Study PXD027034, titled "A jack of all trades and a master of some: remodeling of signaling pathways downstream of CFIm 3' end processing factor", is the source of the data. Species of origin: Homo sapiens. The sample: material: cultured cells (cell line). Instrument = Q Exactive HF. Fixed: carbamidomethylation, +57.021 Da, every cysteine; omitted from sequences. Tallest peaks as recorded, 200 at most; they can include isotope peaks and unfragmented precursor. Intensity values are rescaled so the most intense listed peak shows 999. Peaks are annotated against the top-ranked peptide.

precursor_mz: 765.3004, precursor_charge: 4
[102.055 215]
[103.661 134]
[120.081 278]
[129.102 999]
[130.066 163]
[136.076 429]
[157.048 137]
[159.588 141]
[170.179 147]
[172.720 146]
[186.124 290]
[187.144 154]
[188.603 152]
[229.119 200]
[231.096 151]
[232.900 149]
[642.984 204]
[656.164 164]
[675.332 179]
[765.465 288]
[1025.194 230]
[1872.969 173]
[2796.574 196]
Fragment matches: no ion series assigned
Candidate sequences: none found
Observed mass: 3057.172 Da